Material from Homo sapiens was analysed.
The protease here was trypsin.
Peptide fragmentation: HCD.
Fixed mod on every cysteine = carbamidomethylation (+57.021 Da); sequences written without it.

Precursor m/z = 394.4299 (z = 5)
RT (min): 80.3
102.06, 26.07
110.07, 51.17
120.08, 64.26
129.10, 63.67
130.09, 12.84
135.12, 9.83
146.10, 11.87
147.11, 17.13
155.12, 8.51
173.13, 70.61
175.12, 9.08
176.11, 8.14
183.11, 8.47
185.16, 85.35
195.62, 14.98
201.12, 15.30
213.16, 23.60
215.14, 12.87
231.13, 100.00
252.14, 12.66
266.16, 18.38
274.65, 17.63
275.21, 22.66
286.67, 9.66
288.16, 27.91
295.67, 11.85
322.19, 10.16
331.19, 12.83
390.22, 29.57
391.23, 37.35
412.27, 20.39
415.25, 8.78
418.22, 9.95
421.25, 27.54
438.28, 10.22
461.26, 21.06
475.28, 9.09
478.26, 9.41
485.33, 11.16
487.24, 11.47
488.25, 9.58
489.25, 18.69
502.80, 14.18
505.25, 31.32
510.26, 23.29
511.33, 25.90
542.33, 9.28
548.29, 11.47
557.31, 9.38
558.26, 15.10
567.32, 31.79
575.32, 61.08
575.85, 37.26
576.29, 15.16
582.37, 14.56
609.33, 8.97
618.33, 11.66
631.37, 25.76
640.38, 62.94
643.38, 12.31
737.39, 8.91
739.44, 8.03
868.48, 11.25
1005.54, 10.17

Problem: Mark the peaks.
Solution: 102.06 imm(E), 110.07 imm(H), 120.08 imm(F), 129.10 y1-H2O, 130.09 y1-NH3, 147.11 y1, 275.21 y2, 412.27 y3, 418.22 internal GRGF, 461.26 a5, 489.25 b5, 511.33 y9++, 548.29 a6, 575.85 y10++, 576.29 b6, 582.37 y5, 631.37 y11-H2O++, 640.38 y11++

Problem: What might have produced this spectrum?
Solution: AGRGFSLEELRVAGIHKK (high, 99%)

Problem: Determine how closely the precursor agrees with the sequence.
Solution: Against the calculated m/z of 394.4286, the error is +3.4 ppm.

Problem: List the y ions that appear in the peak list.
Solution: y1, y2, y3, y5, y9, y10 and y11.